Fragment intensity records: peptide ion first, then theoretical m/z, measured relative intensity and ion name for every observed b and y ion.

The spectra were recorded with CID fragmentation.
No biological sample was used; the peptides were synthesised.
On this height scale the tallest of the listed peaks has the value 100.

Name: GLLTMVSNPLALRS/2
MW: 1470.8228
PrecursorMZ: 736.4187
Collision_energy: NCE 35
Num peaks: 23
262.151 13 y2
284.197 2 b3
375.235 16 y3
385.245 10 b4
446.272 18 y4
516.285 10 b5
559.356 2 y5
594.824 5 y11^2
615.353 20 b6
651.366 10 y12^2
656.409 68 y6
683.897 100 b13^2
702.385 14 b7
770.452 36 y7
816.428 14 b8
857.484 67 y8
913.481 12 b9
956.552 49 y9
1026.565 9 b10
1087.593 14 y10
1097.602 9 b11
1188.641 9 y11
1210.686 13 b12

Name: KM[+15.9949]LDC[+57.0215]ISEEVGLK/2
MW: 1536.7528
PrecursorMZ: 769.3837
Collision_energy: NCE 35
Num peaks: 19
276.138 7 b2
317.218 13 y3
416.287 27 y4
504.249 33 b4
545.329 13 y5
639.789 7 b11^2
664.279 7 b5
674.372 13 y6
705.336 60 y12^2
761.404 100 y7
874.488 20 y8
1034.519 80 y9
1122.481 13 b9
1149.546 33 y10
1221.549 13 b10
1262.630 40 y11
1278.570 7 b11
1391.655 20 b12
1409.665 27 y12

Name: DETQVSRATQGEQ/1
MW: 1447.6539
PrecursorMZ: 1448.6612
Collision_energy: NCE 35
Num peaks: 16
461.199 2 y4
573.251 12 b5
633.284 5 y6
660.284 3 b6
789.385 10 y7
816.385 21 b7
876.417 10 y8
887.422 9 b8
975.485 10 y9
988.469 10 b9
1103.544 5 y10
1116.528 9 b10
1173.549 7 b11
1204.592 86 y11
1302.592 69 b12
1333.634 100 y12